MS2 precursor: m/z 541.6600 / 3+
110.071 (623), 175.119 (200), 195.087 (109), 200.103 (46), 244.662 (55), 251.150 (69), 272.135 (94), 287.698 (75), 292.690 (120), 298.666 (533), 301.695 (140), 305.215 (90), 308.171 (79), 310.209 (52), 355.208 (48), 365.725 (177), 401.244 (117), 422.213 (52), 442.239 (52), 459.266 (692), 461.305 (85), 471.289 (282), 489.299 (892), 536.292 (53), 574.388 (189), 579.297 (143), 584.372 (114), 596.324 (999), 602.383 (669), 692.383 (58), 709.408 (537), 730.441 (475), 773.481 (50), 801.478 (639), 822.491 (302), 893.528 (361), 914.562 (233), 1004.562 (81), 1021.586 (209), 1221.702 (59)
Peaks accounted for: Imm-H 110.071 | y1 175.119 | internal-HG 195.087 | internal-QA 200.103 | internal-IH 251.150 | y2-NH3 272.135 | y5^2 298.666 | cleaved tag 305.215 | internal-IHG 308.171 | y6^2 355.208 | internal-HGLN 422.213 | y4-NH3 442.239 | y4 459.266 | a2 461.305 | b2-H2O 471.289 | b2 489.299 | a3 574.388 | y5-NH3 579.297 | b3-H2O 584.372 | y5 596.324 | b3 602.383 | y6-NH3 692.383 | y6 709.408 | b4 730.441 | a5 773.481 | b5 801.478 | y7 822.491 | y8 893.528 | b6 914.562 | y9-NH3 1004.562 | y9 1021.586 | y11 1221.702
Candidate: (tmtpro)-PSIQALIHGLNR [99%]
Modifications: a TMTpro tag on the N-terminus; Elemental formula: C66[13C]7H124N20[15N]2O19; Precursor error: -0.4 ppm; Matched intensity: 92%; Cleavages seen: 9 of 11; From protein: 26S proteasome non-ATPase regulatory subunit 14 (PSMD14, O00487); Measured neutral mass: 1621.958 Da; Order not fixed by the main ion series: G9-N11

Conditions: Sample organism: Homo sapiens. Experimental condition: material: cells. The peptides result from digestion with trypsin. Precursor fragmentation: HCD.